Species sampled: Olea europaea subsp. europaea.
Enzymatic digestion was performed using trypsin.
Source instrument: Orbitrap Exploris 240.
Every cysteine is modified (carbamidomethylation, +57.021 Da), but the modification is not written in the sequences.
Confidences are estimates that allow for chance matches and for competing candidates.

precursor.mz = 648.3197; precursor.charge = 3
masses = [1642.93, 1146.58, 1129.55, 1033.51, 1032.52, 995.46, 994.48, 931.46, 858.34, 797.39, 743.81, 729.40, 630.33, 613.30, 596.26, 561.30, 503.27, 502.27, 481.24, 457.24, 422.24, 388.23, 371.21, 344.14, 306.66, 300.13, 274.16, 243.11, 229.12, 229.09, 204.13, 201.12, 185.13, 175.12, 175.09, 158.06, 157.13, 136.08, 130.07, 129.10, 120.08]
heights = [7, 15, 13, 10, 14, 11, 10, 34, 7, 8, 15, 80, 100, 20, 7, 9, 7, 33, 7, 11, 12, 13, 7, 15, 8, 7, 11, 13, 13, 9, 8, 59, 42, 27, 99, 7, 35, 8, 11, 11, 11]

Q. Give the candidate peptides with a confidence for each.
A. LAANQNNANTW(ox)VQNNVR
How sure: 0.90

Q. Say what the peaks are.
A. 175.12 y1; 388.23 y3; 502.27 y4; 630.33 y5; 729.40 y6; 931.46 y7; 1032.52 y8; 185.13 b2; 797.39 b8; 371.21 y3-NH3; 613.30 y5-NH3; 1129.55 y9-NH3; 481.24 b5-NH3; 994.48 b10-H2O; 995.46 b10-NH3; 157.13 a2; 229.09 internal NN; 243.11 internal NQ; 300.13 internal NNA

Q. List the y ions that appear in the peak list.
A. y1, y3, y4, y5, y6, y7 and y8.